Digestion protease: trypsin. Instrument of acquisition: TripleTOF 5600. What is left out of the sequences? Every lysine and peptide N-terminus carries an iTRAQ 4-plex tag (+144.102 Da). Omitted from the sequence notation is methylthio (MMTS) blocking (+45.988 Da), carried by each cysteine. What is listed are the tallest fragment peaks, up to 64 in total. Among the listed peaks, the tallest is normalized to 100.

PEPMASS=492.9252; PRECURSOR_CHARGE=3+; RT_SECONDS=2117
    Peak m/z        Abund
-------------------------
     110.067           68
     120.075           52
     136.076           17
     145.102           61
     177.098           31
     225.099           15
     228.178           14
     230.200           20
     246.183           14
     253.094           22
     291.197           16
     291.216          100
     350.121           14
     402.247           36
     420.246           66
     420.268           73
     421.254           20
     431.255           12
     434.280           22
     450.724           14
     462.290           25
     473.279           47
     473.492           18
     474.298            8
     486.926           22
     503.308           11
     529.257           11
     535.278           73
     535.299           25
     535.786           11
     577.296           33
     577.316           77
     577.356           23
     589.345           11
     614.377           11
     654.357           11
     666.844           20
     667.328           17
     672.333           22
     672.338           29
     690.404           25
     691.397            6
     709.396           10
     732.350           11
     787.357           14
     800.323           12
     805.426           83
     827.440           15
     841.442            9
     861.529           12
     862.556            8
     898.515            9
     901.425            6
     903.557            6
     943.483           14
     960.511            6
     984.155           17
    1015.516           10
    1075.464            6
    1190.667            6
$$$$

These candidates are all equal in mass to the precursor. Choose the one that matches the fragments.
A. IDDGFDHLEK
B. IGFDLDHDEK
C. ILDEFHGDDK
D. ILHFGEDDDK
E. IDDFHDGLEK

Pick B, IGFDLDHDEK.

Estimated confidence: secure
Peaks accounted for: 291.22 [y1], 805.43 [b6], 577.32 [b4], 535.28 [y3], 402.25 [y2-H2O], 672.34 [y4], 462.29 [b3], 690.40 [b5], 486.93 [precursor-H2O+++], 230.20 [a1], 787.36 [y5], 450.72 [y6++], 529.26 [b8++]